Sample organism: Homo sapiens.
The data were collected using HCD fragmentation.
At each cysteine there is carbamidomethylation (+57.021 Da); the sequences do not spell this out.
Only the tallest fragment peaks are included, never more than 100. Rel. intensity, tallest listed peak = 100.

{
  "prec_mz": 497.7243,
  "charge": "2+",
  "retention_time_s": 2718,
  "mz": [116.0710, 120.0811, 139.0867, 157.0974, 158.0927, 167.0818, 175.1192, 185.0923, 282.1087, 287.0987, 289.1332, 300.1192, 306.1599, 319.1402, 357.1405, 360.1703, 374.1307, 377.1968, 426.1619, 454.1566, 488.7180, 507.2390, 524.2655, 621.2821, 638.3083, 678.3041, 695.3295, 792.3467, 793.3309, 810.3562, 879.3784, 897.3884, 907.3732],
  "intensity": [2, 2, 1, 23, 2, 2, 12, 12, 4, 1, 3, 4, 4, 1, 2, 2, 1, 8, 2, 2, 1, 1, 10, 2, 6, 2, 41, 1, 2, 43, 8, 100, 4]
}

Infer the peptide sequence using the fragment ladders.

The neutral mass is 993.434 Da for the 2+ precursor at m/z 497.7243.

y ladder from the C-terminus, baseline water + proton = 19.018:
y1 175.1192: +156.1014 = R
y2 306.1599: +131.0407 = M
y3 377.1968: +71.0369 = A
y4 524.2655: +147.0687 = F
y5 638.3083: +114.0428 = N
y6 695.3295: +57.0212 = G
y7 810.3562: +115.0267 = D
y8 897.3884: +87.0322 = S
Delta (MH+ - last y): 97.05 = P

The b series goes from the N-terminus, and its starting value is a proton (1.007):
b2 185.0923: +184.0850 = tentatively P + S, order unknown
b3 300.1192: +115.0269 = D
b4 357.1405: +57.0213 = G

The matched peptide reads PSDGNFAMR and has a calculated mass of 993.434 Da.

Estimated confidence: near certain
Explained peaks:
immonium F: 120.0811
a2: 157.0974
y1-NH3: 158.0927
b2-H2O: 167.0818
y1: 175.1192
b2: 185.0923
b3-H2O: 282.1087
DGN internal: 287.0987
y2-NH3: 289.1332
b3: 300.1192
y2: 306.1599
GNF internal: 319.1402
b4: 357.1405
y3-NH3: 360.1703
SDGN internal: 374.1307
y3: 377.1968
b5-NH3: 454.1566
prec-H2O 2+: 488.7180
y4-NH3: 507.2390
y4: 524.2655
y5-NH3: 621.2821
y5: 638.3083
y6-NH3: 678.3041
y6: 695.3295
y7-H2O: 792.3467
y7-NH3: 793.3309
y7: 810.3562
y8-H2O: 879.3784
y8: 897.3884